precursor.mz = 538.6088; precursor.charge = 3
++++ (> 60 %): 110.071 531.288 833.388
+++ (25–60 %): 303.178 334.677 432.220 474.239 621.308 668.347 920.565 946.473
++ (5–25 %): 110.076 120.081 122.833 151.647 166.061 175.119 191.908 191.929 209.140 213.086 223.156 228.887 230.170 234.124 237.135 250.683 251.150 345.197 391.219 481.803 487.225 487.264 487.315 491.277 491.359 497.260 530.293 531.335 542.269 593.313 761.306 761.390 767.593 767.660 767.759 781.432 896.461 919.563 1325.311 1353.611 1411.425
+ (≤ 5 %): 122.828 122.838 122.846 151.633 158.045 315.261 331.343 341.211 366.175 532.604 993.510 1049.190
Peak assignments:
ion	m/z
y1	175.119
y2	303.178
y3	432.220
y4	531.288
y5	668.347
y5++	334.677
y6	781.432
y6++	391.219
y7	896.461
y8	993.510
y8++	497.260
b1	345.197
b2	474.239
b3	621.308
b5	833.388
b6	946.473
b7++	542.269
a3	593.313
precursor-H2O+++	532.604
int HV-CO	209.140
int PD	213.086
int LH-CO	223.156
int HV	237.135
int LH	251.150
int DLH	366.175
Imm-H	110.071
Imm-F	120.081
intact tag	230.170
Peptide: (+229.16)-DEFPDLHVEQR - firm
PTMs: a TMT 6/10/11-plex tag on the N-terminus
Elemental formula: C68[13C]4H109N18[15N]O23
Calculated mass: 1612.8048 Da
Mass error: -0.2 ppm
Bonds covered: 10 of 10
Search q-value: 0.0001

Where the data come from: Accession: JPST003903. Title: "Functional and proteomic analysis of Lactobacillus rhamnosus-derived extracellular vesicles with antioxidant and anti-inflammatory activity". The sample analysed here came from Lacticaseibacillus rhamnosus. Recorded for this sample: strain: BS-Pro-8 (KCTC 15876BP); material: bacterial vesicles (extracellular vesicles and cell-derived vesicles, pooled); method: TMT 6-plex, nano-LC C18, Orbitrap Exploris 480; tmt channels: extracellular vesicles and cell-derived vesicles. The protease used was trypsin. The peptide ions were fragmented by HCD.